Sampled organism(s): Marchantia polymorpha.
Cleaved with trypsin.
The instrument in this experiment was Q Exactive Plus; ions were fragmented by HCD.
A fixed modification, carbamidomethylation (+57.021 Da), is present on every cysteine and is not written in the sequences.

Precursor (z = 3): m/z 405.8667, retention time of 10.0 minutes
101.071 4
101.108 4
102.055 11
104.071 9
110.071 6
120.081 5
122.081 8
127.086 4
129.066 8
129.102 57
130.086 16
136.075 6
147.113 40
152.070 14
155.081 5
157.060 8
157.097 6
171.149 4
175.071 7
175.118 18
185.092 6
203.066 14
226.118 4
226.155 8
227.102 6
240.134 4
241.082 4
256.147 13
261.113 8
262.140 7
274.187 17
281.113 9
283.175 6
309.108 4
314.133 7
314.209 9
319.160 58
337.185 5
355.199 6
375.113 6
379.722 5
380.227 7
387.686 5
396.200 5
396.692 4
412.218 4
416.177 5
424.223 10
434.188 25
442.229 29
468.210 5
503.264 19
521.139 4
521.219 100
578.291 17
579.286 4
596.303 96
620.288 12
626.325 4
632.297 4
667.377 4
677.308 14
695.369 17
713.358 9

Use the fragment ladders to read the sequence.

The neutral mass is 1214.578 Da for the 3+ precursor at m/z 405.8667.

Start at 19.018 (water plus a proton) and follow the y series from the C-terminus:
y1 147.113: +128.095 = K
y2 262.140: +115.027 = D
y3 319.160: +57.020 = G
y4 434.188: +115.028 = D
y5 521.219: +87.031 = S
y6 620.288: +99.069 = V
y7 677.308: +57.020 = G
From the final y ion to the full peptide (MH+): 538.28 = residues not identified by this step

Starting from a proton (1.007), the b series reads from the N-terminus:
b2 226.155: +225.148 = a gap (could be K + P, in either order)
b3 355.199: +129.044 = E
b4 442.229: +87.030 = S
b6 596.303: +154.074 = a gap (could be G + P, in either order)
b7 695.369: +99.066 = V

b 442.229 plus y 677.308 differs from the neutral mass plus two protons by 97.06 = P

Reading, N- to C-terminus: [225.148]ESPGVSDGDK (unresolved stretches are given as masses).

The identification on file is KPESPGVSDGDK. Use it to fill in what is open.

KP weighs 225.148, for the gap of 225.148.
Total: 1214.578 Da calculated, 1214.578 Da from the precursor.

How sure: high
Peak identities: 101.108 = a1 | 102.055 = Imm-E | 127.086 = internal PG-CO | 129.102 = y1-H2O | 130.086 = y1-NH3 | 147.113 = y1 | 155.081 = internal PG | 157.097 = internal GV | 175.071 = internal SD-CO | 185.092 = internal SP | 203.066 = internal SD | 226.155 = b2 | 227.102 = internal PE | 261.113 = y5^2 | 262.140 = y2 | 314.133 = internal PES | 319.160 = y3 | 337.185 = b3-H2O | 355.199 = b3 | 375.113 = internal SDGD | 387.686 = y8^2 | 416.177 = y4-H2O | 424.223 = b4-H2O | 434.188 = y4 | 442.229 = b4 | 468.210 = internal PESPG | 521.219 = y5 | 578.291 = b6-H2O | 596.303 = b6 | 620.288 = y6 | 667.377 = a7 | 677.308 = y7 | 695.369 = b7